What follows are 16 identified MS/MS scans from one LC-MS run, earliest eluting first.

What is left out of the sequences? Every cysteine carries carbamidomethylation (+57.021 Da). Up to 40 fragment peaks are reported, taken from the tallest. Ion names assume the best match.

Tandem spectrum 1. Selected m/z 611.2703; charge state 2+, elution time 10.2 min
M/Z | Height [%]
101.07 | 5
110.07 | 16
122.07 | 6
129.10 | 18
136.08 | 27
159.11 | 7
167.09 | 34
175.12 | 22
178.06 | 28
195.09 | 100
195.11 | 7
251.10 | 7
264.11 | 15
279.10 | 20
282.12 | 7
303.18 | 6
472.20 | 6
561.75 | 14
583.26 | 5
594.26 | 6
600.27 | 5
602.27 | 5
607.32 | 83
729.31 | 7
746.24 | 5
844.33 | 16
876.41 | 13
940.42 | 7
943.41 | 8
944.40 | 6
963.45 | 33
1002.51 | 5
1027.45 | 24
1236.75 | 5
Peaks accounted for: 175.12 [y(1)]; 607.32 [y(5)]; 940.42 [y(8)]; 1027.45 [y(9)]; 195.09 [b(2)]; 282.12 [b(3)]; 963.45 [y(9)-CH4SO]; 264.11 [b(3)-H2O]; 167.09 [a(2)]; 602.27 [parent-H2O^2+]; 110.07 [H immonium]; 136.08 [Y immonium]
Candidate: GHSM[+15.9949]ADPATYR
How sure: high
Molecular formula: C50H76N16O18S; Explained intensity: 65%; Bond coverage: 4 of 10; Residues the ladder does not order: G1-H2, M4-D6, P7-Y10

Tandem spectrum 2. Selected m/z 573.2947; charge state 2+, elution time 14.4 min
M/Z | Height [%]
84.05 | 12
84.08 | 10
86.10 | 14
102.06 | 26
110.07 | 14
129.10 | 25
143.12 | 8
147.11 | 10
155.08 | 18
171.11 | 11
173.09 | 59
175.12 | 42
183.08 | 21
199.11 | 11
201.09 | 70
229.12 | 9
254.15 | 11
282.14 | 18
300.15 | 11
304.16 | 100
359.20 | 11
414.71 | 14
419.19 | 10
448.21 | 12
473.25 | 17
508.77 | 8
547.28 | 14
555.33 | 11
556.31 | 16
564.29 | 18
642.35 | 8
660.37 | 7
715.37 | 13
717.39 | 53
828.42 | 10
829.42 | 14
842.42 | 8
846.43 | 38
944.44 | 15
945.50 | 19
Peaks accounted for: 175.12 [y(1)]; 304.16 [y(2)]; 419.19 [y(3)]; 547.28 [y(4)]; 660.37 [y(5)]; 717.39 [y(6)]; 359.20 [y(6)^2+]; 846.43 [y(7)]; 945.50 [y(8)]; 473.25 [y(8)^2+]; 508.77 [y(9)^2+]; 201.09 [b(2)]; 300.15 [b(3)]; 842.42 [b(8)]; 642.35 [y(5)-H2O]; 828.42 [y(7)-H2O]; 414.71 [y(7)-H2O^2+]; 183.08 [b(2)-H2O]; 282.14 [b(3)-H2O]; 102.06 [a(1)]; 173.09 [a(2)]; 564.29 [parent-H2O^2+]; 143.12 [AV-CO internal]; 171.11 [AV internal]; 229.12 [VE internal]; 84.05 [E-H2O immonium]; 84.08 [K-NH3 immonium]; 86.10 [L/I immonium]
Candidate: EAVEGLKDER
How sure: very high
Molecular formula: C47H80N14O19; Explained intensity: 79%; Bond coverage: 9 of 9; Residues the ladder does not order: none

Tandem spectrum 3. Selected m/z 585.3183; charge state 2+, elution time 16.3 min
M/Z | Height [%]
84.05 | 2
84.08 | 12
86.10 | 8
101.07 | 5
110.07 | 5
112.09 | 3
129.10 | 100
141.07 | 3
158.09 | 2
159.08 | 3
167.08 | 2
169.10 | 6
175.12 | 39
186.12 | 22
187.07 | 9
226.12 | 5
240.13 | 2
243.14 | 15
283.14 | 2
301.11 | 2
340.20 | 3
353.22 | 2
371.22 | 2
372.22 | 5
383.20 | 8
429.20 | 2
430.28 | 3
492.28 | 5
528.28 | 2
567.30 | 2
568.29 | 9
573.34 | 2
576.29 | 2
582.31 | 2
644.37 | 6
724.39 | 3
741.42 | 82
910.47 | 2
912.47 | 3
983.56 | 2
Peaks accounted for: 175.12 [y(1)]; 573.34 [y(5)]; 644.37 [y(6)]; 741.42 [y(7)]; 371.22 [y(7)^2+]; 983.56 [y(10)]; 492.28 [y(10)^2+]; 187.07 [b(2)]; 301.11 [b(4)]; 429.20 [b(5)]; 158.09 [y(1)-NH3]; 724.39 [y(7)-NH3]; 159.08 [a(2)]; 169.10 [PA internal]; 186.12 [GK internal]; 240.13 [PAA internal]; 243.14 [GGK internal]; 340.20 [GGKP internal]; 353.22 [PAAL internal]; 84.05 [E-H2O immonium]; 84.08 [K-NH3 immonium]; 86.10 [L/I immonium]; 112.09 [R-NH3 immonium]
Candidate: GEGGKPAALVDR
How sure: very high
Molecular formula: C49H84N16O17; Explained intensity: 59%; Bond coverage: 6 of 11; Residues the ladder does not order: G1-E2, A8-D11

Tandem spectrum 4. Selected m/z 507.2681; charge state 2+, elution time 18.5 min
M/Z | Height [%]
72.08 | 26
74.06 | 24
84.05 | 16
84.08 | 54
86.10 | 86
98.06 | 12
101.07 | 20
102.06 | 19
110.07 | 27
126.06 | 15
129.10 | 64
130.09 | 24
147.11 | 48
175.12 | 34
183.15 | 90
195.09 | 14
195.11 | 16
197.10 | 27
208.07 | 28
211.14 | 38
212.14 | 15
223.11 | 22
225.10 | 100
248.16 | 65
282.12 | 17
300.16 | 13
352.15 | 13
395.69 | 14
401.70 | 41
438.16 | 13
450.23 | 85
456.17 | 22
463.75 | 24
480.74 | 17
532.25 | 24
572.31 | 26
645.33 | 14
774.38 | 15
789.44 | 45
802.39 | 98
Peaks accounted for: 147.11 [y(1)]; 248.16 [y(2)]; 789.44 [y(7)]; 463.75 [y(8)^2+]; 225.10 [b(2)]; 282.12 [b(3)]; 129.10 [y(1)-H2O]; 130.09 [y(1)-NH3]; 197.10 [a(2)]; 300.16 [GLE internal]; 74.06 [T immonium]; 84.05 [E-H2O immonium]; 84.08 [K-NH3 immonium]; 86.10 [L/I immonium]; 102.06 [E immonium]; 110.07 [H immonium]
Candidate: SHGLELETK
How sure: very high
Molecular formula: C43H72N12O16; Explained intensity: 48%; Bond coverage: 5 of 8; Residues the ladder does not order: L4-E7

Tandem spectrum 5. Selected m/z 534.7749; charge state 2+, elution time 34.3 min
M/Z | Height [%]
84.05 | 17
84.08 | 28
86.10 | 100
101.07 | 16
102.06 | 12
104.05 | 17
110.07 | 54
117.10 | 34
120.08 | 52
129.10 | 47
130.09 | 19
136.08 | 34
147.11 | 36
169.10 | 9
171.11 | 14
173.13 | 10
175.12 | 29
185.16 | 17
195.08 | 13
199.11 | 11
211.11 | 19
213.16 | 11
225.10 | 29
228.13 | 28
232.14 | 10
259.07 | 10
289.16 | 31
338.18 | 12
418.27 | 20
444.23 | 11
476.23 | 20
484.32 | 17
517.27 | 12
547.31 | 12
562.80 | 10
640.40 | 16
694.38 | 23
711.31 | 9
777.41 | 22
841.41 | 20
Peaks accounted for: 147.11 [y(1)]; 418.27 [y(4)]; 547.31 [y(5)]; 694.38 [y(6)]; 841.41 [y(7)]; 228.13 [b(2)]; 129.10 [y(1)-H2O]; 130.09 [y(1)-NH3]; 777.41 [y(7)-CH4SO]; 476.23 [y(8)-H2O^2+]; 211.11 [b(2)-NH3]; 171.11 [GI internal]; 84.05 [E-H2O immonium]; 84.08 [K-NH3 immonium]; 86.10 [L/I immonium]; 101.07 [Q immonium]; 102.06 [E immonium]; 104.05 [M immonium]; 120.08 [F immonium]
Candidate: VQM[+15.9949]FETGIK
How sure: very high
Molecular formula: C47H77N11O15S; Explained intensity: 57%; Bond coverage: 5 of 8; Residues the ladder does not order: V1-Q2, T6-I8

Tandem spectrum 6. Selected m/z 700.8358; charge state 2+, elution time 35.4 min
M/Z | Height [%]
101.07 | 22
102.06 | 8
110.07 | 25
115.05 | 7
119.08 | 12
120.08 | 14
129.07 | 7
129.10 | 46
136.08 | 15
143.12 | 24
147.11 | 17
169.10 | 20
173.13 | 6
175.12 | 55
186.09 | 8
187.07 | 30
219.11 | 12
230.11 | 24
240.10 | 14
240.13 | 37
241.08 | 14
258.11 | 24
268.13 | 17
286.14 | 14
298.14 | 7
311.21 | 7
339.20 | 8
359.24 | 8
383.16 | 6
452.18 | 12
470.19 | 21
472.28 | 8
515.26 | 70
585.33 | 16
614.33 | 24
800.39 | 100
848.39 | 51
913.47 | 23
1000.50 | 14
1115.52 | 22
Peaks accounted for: 175.12 [y(1)]; 515.26 [y(4)]; 614.33 [y(5)]; 800.39 [y(7)]; 913.47 [y(8)]; 1000.50 [y(9)]; 1115.52 [y(10)]; 187.07 [b(2)]; 286.14 [b(3)]; 268.13 [b(3)-H2O]; 383.16 [b(4)-H2O]; 470.19 [b(5)-H2O]; 102.06 [a(1)]; 101.07 [Q immonium]
Candidate: EGVDSIGEVPQDR
How sure: very high
Molecular formula: C57H93N17O24; Explained intensity: 49%; Bond coverage: 8 of 12; Residues the ladder does not order: E1-G2, G7-E8, P10-D12

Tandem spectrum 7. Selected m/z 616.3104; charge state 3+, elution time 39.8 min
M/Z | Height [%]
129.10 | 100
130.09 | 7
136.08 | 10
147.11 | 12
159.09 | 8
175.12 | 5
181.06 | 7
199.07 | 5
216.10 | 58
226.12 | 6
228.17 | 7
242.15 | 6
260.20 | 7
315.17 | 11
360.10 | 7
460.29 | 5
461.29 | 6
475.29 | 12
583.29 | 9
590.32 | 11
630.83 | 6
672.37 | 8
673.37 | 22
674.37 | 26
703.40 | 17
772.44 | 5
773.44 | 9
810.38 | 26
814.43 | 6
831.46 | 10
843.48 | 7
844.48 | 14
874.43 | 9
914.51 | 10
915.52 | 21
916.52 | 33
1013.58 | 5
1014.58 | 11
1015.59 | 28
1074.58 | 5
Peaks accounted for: 147.11 [y(1)]; 260.20 [y(2)]; 475.29 [y(4)]; 590.32 [y(5)]; 703.40 [y(6)]; 831.46 [y(7)]; 1074.58 [y(9)]; 630.83 [y(10)^2+]; 810.38 [y(13)^2+]; 874.43 [y(14)^2+]; 583.29 [y(14)^3+]; 228.17 [b(2)]; 129.10 [y(1)-H2O]; 130.09 [y(1)-NH3]; 814.43 [y(7)-NH3]; 360.10 [DED internal]; 159.09 [W immonium]
Candidate: VKDEDWDKQLDTNLK
How sure: very high
Molecular formula: C80H127N21O29; Explained intensity: 45%; Bond coverage: 10 of 14; Residues the ladder does not order: D3-D5, D7-K8, T12-N13

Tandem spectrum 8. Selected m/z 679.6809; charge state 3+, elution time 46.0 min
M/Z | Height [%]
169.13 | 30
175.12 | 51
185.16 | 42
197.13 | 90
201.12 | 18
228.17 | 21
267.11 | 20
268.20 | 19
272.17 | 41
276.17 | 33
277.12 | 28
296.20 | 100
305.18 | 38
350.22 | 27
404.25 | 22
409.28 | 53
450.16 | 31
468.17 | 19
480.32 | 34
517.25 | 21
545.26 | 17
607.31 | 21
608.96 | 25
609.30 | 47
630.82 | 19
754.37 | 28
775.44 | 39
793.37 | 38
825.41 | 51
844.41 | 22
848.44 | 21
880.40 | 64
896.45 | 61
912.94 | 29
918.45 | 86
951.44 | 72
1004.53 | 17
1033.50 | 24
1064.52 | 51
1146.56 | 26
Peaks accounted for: 175.12 [y(1)]; 276.17 [y(2)]; 607.31 [y(5)]; 754.37 [y(6)]; 825.41 [y(7)]; 896.45 [y(8)]; 1033.50 [y(9)]; 517.25 [y(9)^2+]; 844.41 [y(15)^2+]; 912.94 [y(16)^2+]; 608.96 [y(16)^3+]; 350.22 [b(3)]; 1004.53 [b(9)]; 185.16 [a(2)]; 609.30 [y(16)^3+ iso1]
Candidate: VLHEFGHALHAAFTTETR
How sure: very high
Molecular formula: C92H137N27O26; Explained intensity: 33%; Bond coverage: 9 of 17; Residues the ladder does not order: V1-L2, E4-L9, T14-E16

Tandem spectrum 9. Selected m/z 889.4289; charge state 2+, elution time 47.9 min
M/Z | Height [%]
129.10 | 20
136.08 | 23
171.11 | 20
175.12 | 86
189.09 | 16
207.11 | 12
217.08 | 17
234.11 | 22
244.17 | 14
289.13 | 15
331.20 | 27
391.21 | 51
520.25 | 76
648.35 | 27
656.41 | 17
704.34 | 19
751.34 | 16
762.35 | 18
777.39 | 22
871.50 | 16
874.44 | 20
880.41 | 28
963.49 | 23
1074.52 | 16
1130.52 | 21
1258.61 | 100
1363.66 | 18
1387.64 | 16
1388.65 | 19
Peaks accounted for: 175.12 [y(1)]; 648.35 [y(6)]; 777.39 [y(7)]; 1074.52 [y(10)]; 1258.61 [y(12)]; 1387.64 [y(13)]; 391.21 [b(3)]; 520.25 [b(4)]; 704.34 [b(6)]; 1130.52 [b(10)]; 289.13 [y(2)-NH3]; 207.11 [a(2)]; 880.41 [parent-H2O^2+]; 189.09 [ES-CO internal]; 217.08 [ES internal]; 1388.65 [y(13) iso1]
Candidate: SFREPSPAEESAALMR
How sure: high
Molecular formula: C75H120N22O26S; Explained intensity: 68%; Bond coverage: 6 of 15; Residues the ladder does not order: S1-R3, P5-S6, P7-E9, S11-M15

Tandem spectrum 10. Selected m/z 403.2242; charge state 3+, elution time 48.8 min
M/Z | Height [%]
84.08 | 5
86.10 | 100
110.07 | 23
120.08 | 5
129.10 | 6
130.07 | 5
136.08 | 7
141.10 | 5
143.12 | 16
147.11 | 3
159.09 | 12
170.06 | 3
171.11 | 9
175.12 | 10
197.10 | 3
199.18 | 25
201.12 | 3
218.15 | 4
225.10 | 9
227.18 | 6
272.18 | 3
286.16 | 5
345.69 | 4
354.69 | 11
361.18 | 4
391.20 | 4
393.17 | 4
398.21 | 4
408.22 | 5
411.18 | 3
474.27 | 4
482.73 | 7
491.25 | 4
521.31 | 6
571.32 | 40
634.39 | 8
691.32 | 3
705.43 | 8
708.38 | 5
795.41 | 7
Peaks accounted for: 175.12 [y(1)]; 361.18 [y(3)]; 474.27 [y(4)]; 571.32 [y(5)]; 286.16 [y(5)^2+]; 708.38 [y(6)]; 354.69 [y(6)^2+]; 795.41 [y(7)]; 398.21 [y(7)^2+]; 491.25 [y(8)^2+]; 227.18 [b(2)]; 345.69 [y(6)-H2O^2+]; 482.73 [y(8)-NH3^2+]; 199.18 [a(2)]; 143.12 [LG-CO internal]; 171.11 [LG internal]; 197.10 [SH-CO internal]; 225.10 [SH internal]; 393.17 [WSH-H2O internal]; 411.18 [WSH internal]; 86.10 [L/I immonium]; 110.07 [H immonium]; 159.09 [W immonium]
Candidate: LLWSHPLGER
How sure: very high
Molecular formula: C56H86N16O14; Explained intensity: 79%; Bond coverage: 7 of 9; Residues the ladder does not order: G8-E9

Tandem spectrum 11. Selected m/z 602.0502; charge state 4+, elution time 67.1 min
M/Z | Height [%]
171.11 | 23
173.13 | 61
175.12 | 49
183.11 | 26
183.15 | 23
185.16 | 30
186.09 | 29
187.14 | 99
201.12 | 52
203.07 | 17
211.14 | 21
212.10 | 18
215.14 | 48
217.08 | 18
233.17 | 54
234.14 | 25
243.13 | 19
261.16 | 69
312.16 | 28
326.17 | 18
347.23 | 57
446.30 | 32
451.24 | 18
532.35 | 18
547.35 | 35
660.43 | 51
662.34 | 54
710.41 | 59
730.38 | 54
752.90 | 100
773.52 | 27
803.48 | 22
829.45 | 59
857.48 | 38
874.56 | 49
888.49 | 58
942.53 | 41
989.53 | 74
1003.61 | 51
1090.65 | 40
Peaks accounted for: 347.23 [y(3)]; 446.30 [y(4)]; 547.35 [y(5)]; 710.41 [y(6)]; 857.48 [y(7)]; 451.24 [b(3)]; 662.34 [b(5)]; 215.14 [y(4)-NH3^2+]
Candidate: FFRPNPTGDGTTEQFYTVSIK
How sure: high
Molecular formula: C110H161N27O34; Explained intensity: 21%; Bond coverage: 7 of 20; Residues the ladder does not order: F1-R3, P4-N5, P6-Q14, S19-K21

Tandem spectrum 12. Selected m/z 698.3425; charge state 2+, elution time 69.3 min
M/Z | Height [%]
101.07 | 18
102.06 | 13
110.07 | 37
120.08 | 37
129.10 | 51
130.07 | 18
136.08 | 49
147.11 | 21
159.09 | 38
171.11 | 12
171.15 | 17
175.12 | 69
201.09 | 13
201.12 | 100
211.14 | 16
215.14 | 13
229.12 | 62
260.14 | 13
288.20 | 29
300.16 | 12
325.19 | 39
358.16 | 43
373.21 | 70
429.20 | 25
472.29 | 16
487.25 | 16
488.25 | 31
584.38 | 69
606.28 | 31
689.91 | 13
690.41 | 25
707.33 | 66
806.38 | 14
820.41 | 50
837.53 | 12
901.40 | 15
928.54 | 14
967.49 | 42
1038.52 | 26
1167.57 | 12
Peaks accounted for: 175.12 [y(1)]; 606.28 [y(5)]; 707.33 [y(6)]; 820.41 [y(7)]; 967.49 [y(8)]; 1038.52 [y(9)]; 1167.57 [y(10)]; 229.12 [b(2)]; 358.16 [b(3)]; 429.20 [b(4)]; 201.12 [a(2)]; 201.09 [EA internal]; 215.14 [LT internal]; 101.07 [Q immonium]; 102.06 [E immonium]; 120.08 [F immonium]
Candidate: DLEAFLTSSQER
How sure: very high
Molecular formula: C59H94N16O23; Explained intensity: 49%; Bond coverage: 7 of 11; Residues the ladder does not order: D1-L2, S8-E11

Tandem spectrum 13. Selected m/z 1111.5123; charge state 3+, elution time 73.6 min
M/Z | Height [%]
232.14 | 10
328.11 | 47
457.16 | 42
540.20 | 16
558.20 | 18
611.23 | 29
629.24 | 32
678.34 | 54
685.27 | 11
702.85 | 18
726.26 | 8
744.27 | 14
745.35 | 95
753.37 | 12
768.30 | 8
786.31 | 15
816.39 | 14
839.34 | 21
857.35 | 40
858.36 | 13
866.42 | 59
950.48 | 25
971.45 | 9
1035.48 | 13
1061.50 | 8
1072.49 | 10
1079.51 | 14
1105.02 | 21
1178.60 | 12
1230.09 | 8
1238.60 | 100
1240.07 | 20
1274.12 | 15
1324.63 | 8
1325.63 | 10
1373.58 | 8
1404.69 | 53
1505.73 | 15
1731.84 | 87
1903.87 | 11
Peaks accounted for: 232.14 [y(2)]; 678.34 [y(5)]; 950.48 [y(8)]; 1079.51 [y(9)]; 1178.60 [y(10)]; 1404.69 [y(12)]; 702.85 [y(12)^2+]; 1505.73 [y(13)]; 753.37 [y(13)^2+]; 1731.84 [y(15)]; 866.42 [y(15)^2+]; 1903.87 [y(17)]; 1061.50 [y(19)^2+]; 1105.02 [y(20)^2+]; 1238.60 [y(23)^2+]; 1274.12 [y(24)^2+]; 1324.63 [y(25)^2+]; 1035.48 [y(29)^3+]; 685.27 [b(6)]; 786.31 [b(7)]; 857.35 [b(8)]; 1230.09 [y(23)-NH3^2+]; 768.30 [b(7)-H2O]; 839.34 [b(8)-H2O]; 328.11 [DPD internal]; 457.16 [PDDE internal]; 558.20 [PDDET internal]; 629.24 [PDDETA internal]
Candidate: LDPDDETAPGLSFAGDPETPEVEGSKPWYGR
How sure: high
Molecular formula: C147H214N36O53; Explained intensity: 76%; Bond coverage: 15 of 30; Residues the ladder does not order: L1-D2, P3-E6, P9-L11, F13-A14, G15-D16, P17-E18, P20-E21, G24-K26, P27-Y29, G30-R31

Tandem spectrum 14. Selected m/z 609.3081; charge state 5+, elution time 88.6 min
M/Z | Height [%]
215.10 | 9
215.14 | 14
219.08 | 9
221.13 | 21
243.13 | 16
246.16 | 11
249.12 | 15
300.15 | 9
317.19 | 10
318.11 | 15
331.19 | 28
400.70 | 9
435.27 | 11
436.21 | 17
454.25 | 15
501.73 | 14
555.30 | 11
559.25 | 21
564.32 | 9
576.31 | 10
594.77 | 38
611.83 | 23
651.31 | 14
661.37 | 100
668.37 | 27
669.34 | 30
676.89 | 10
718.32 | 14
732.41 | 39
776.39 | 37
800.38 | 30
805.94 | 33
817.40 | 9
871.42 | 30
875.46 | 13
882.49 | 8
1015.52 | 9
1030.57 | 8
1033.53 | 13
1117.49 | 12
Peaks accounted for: 246.16 [y(2)]; 317.19 [y(3)]; 454.25 [y(4)]; 555.30 [y(5)]; 669.34 [y(6)]; 800.38 [y(7)]; 400.70 [y(7)^2+]; 871.42 [y(8)]; 436.21 [y(8)^2+]; 501.73 [y(9)^2+]; 1117.49 [y(10)]; 559.25 [y(10)^2+]; 594.77 [y(11)^2+]; 651.31 [y(12)^2+]; 249.12 [b(2)]; 576.31 [b(10)^2+]; 611.83 [b(11)^2+]; 668.37 [b(12)^2+]; 732.41 [b(13)^2+]; 805.94 [b(14)^2+]; 221.13 [a(2)]; 215.14 [IE-CO internal]; 243.13 [IE internal]; 300.15 [IAD internal]; 318.11 [ADM internal]
Candidate: TFGKPIIEHQAIQFMIADMAMNTHAAR
How sure: very high
Molecular formula: C134H212N38O37S3; Explained intensity: 63%; Bond coverage: 17 of 26; Residues the ladder does not order: T1-F2, G3-Q10, A26-R27

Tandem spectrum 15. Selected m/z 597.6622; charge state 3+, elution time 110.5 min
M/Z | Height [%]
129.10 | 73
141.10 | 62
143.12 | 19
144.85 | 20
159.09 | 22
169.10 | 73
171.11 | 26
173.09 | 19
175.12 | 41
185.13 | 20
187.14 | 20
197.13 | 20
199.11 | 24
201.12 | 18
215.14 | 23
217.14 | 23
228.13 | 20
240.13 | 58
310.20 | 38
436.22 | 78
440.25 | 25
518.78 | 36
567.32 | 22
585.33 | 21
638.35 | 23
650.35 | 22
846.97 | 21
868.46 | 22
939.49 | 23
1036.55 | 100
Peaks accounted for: 436.22 [y(4)]; 650.35 [y(6)]; 868.46 [y(8)]; 939.49 [y(9)]; 1036.55 [y(10)]; 518.78 [y(10)^2+]; 585.33 [b(6)]; 129.10 [y(1)-H2O]; 567.32 [b(6)-H2O]; 638.35 [b(7)-H2O]; 240.13 [PAA internal]
Candidate: EGATLLAVPAAFTLMTGK
How sure: high
Molecular formula: C81H135N19O24S; Explained intensity: 47%; Bond coverage: 6 of 17; Residues the ladder does not order: E1-L6, A7-V8, A11-F12, T13-L14, M15-K18

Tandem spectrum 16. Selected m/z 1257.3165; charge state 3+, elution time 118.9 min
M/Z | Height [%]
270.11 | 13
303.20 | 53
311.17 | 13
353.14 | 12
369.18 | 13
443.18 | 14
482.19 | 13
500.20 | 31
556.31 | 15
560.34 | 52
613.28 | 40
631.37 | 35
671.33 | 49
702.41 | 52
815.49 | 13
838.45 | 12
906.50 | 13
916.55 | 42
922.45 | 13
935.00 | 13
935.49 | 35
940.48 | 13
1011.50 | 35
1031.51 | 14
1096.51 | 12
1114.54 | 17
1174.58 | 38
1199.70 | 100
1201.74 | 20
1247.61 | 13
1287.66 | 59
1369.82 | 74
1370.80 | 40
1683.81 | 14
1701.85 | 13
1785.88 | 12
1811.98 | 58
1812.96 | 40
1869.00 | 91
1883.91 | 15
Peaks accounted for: 303.20 [y(3)]; 560.34 [y(6)]; 631.37 [y(7)]; 702.41 [y(8)]; 815.49 [y(9)]; 916.55 [y(10)]; 1199.70 [y(13)]; 1369.82 [y(15)]; 1811.98 [y(19)]; 906.50 [y(19)^2+]; 1869.00 [y(20)]; 935.00 [y(20)^2+]; 556.31 [b(6)]; 671.33 [b(7)]; 940.48 [b(10)]; 1011.50 [b(11)]; 1174.58 [b(12)]; 1287.66 [b(13)]; 1701.85 [b(17)]; 922.45 [b(10)-H2O]; 1683.81 [b(17)-H2O]; 1785.88 [b(18)-NH3]; 270.11 [GPD internal]; 369.18 [VGPD internal]; 443.18 [PDTE internal]; 613.28 [PDTEIG internal]
Candidate: AGVSLQDPATAYIEEGVTVGPDTEIGPSVTLAAGTVVGK
How sure: high
Molecular formula: C165H269N41O59; Explained intensity: 76%; Bond coverage: 17 of 38; Residues the ladder does not order: A1-Q6, P8-T10, E14-V17, T18-V19, P21-E24, I25-G26, P27-V29, G34-V36, V37-K39

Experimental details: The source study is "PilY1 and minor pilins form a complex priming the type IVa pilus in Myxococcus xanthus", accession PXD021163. Sample: Myxococcus xanthus DK 1622. Sample details: strain: DK1622 derivative. Digest: trypsin. Run on Q Exactive.